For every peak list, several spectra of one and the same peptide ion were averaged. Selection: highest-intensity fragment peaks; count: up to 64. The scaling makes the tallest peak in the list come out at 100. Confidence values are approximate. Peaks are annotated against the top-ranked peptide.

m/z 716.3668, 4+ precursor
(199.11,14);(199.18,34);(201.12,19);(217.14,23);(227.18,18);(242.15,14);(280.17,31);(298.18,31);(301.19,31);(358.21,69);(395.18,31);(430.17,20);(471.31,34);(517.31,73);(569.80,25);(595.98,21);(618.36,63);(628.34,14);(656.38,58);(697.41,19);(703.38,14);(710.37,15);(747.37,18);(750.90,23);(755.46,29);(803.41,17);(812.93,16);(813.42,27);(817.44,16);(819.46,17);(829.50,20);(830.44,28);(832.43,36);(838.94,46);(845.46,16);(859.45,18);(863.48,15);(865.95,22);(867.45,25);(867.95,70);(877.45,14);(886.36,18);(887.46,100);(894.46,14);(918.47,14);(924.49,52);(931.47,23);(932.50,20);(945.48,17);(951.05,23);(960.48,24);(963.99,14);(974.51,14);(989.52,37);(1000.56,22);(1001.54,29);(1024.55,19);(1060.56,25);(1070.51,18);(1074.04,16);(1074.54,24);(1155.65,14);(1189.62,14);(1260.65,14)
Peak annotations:
y5	517.31
y6	618.36
y7++	358.21
y8	830.44
y9	887.46
y10	1000.56
y17++	932.50
b3	395.18
b8	886.36
b10	1070.51
b19++	1074.54
y7-H2O	697.41
y8-NH3	813.42
internal GAL	242.15
Possible sequences:
* AWHSSSETIAK(+58.01)IKYAMIGDPTGALTR: 90%
PTMs: carboxymethylation on K11
Chemical formula: C126H200N34O40S
Calculated monoisotopic mass: 2861.4382 Da
Matched intensity: 31%
Bond coverage: 10 of 25
Species: Escherichia coli
Order taken from the database: A1-H3, S4-T8, K11-M16, G22-R26

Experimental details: Derived from Escherichia coli. Frag. method: HCD.